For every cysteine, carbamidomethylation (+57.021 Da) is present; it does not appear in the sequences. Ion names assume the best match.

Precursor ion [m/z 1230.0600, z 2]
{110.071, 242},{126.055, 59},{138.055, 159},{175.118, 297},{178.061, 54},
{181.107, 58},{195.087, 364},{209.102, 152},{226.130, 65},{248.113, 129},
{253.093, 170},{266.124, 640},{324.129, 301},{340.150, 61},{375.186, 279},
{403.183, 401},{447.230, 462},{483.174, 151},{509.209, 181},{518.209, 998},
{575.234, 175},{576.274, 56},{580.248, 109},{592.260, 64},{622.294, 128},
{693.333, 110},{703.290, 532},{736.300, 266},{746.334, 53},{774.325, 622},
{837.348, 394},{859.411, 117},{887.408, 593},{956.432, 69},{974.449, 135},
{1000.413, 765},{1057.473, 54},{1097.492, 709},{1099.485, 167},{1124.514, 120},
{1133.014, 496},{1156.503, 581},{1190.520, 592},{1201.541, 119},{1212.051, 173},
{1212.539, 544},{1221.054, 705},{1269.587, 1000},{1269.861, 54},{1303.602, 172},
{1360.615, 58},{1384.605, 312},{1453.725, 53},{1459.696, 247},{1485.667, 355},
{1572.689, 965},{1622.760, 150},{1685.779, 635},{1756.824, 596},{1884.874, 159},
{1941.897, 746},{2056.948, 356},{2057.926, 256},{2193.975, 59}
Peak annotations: imm. H at 110.071 | y1+ at 175.118 | HA-CO internal at 181.107 | b2+ at 195.087 | HA internal at 209.102 | b3-H2O+ at 248.113 | HD internal at 253.093 | b3+ at 266.124 | AHD internal at 324.129 | a4+ at 375.186 | b4+ at 403.183 | y4+ at 447.230 | b5+ at 518.209 | b6+ at 575.234 | y5+ at 576.274 | b7+ at 703.290 | y6+ at 736.300 | a8+ at 746.334 | b8+ at 774.325 | y7+ at 837.348 | a9+ at 859.411 | b9+ at 887.408 | b10-H2O+ at 956.432 | b10+ at 974.449 | y8+ at 1000.413 | b11-H2O+ at 1057.473 | y20++ at 1097.492 | y9+ at 1099.485 | y21-NH3++ at 1124.514 | y21++ at 1133.014 | y10+ at 1156.503 | b12+ at 1190.520 | y22++ at 1201.541 | parent-H2O++ at 1221.054 | y11+ at 1269.587 | b13+ at 1303.602 | b14+ at 1360.615 | y12+ at 1384.605 | b15+ at 1459.696 | y13+ at 1485.667 | y14+ at 1572.689 | b16+ at 1622.760 | y15+ at 1685.779 | y16+ at 1756.824 | y17+ at 1884.874 | y18+ at 1941.897 | y20+ at 2193.975
Interpretation: GHAHDGQALSTDLGVYTCEASNR
Confidence: 99%
Also possible: none found
Modifications: only the fixed ones
Molecular formula: C100H155N33O38S
Theoretical neutral mass: 2458.0931 Da
Precursor error: +5.0 ppm
Cleavages seen: 20 of 22
Source protein: Roundabout homolog 4 (ROBO4, Q8WZ75)
Taxon: Homo sapiens
Neutral mass: 2458.105 Da
Stretches of unproven order: A20-N22

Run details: Derived from Homo sapiens. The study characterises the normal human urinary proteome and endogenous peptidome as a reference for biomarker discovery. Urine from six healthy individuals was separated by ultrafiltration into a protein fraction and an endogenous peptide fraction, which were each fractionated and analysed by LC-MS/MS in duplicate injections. The technique used to fragment the peptides was HCD.